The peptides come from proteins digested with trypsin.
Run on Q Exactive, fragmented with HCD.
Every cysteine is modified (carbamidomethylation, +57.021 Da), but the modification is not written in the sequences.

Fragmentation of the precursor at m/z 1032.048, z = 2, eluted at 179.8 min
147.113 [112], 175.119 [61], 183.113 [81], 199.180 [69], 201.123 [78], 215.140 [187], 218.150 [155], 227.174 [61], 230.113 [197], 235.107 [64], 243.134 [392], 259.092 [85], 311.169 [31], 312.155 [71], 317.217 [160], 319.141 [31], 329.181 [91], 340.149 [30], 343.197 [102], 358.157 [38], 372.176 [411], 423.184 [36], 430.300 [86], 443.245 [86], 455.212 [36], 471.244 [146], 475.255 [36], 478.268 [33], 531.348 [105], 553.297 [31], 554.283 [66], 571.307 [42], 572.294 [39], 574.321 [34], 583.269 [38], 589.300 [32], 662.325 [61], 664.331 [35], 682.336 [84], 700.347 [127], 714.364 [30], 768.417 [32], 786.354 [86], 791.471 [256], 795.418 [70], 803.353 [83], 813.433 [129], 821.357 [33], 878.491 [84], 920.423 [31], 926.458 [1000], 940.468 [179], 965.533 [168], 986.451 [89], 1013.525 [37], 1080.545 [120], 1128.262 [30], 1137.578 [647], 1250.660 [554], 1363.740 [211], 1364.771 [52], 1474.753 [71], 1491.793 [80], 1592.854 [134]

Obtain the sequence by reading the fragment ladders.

Charge 2+ and m/z 1032.048 put the neutral mass of the precursor at 2062.081 Da.

The y series goes from the C-terminus, and its starting value is water plus a proton (19.018):
y1 147.113: +128.095 = K
y2 218.150: +71.037 = A
y3 317.217: +99.067 = V
y4 430.300: +113.083 = L/I
y5 531.348: +101.048 = T
y7 791.471: +260.123 = a gap that fits L/I + M(+15.99), or P + Y (order open)
y8 878.491: +87.020 = S
y9 965.533: +87.042 = S
y10 1080.545: +115.012 = D
y11 1137.578: +57.033 = G
y12 1250.660: +113.082 = L/I
y13 1363.740: +113.080 = L/I
y14 1491.793: +128.053 = Q
y15 1592.854: +101.061 = T
Gap between the last y ion and the whole peptide (MH+): 470.23 = an unassigned stretch

The b ladder begins at 1.007 (a proton) and is read from the N-terminus:
b2 243.134: +242.127 = a gap that fits E + L/I, or K + N (order open)
b3 372.176: +129.042 = E
b4 471.244: +99.068 = V
b5 572.294: +101.050 = T
b6 700.347: +128.053 = Q
b7 813.433: +113.086 = L/I

The steps fix <gap 242.127>EVTQLLGDSS<gap 260.123>TLVAK, where a mass stands for residues that they leave open. I and L are not distinguished.

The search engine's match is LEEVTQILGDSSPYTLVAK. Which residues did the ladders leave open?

LE weighs 242.127, for the gap of 242.127.
PY weighs 260.116, for the gap of 260.123.
The whole peptide comes to 2062.083 Da, against 2062.081 measured.

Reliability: very strong, 99%
Identified fragments: {"y1": 147.113, "y2": 218.150, "y3": 317.217, "y4": 430.300, "y5": 531.348, "y7": 791.471, "y8": 878.491, "y9": 965.533, "y10": 1080.545, "y11": 1137.578, "y12": 1250.660, "y13": 1363.740, "y14": 1491.793, "y15": 1592.854, "b2": 243.134, "b3": 372.176, "b4": 471.244, "b5": 572.294, "b6": 700.347, "b7": 813.433, "y2-NH3": 201.123, "y14-NH3": 1474.753, "b5-H2O": 554.283, "b6-H2O": 682.336, "b7-H2O": 795.418, "a2": 215.140, "IL-CO internal": 199.180, "IL internal": 227.174, "TQ internal": 230.113, "EE internal": 259.092, "VTQ-H2O internal": 311.169, "VTQ internal": 329.181, "EEV-H2O internal": 340.149, "TQI internal": 343.197, "EEV internal": 358.157, "PYTL internal": 475.255, "PYTLV internal": 574.321}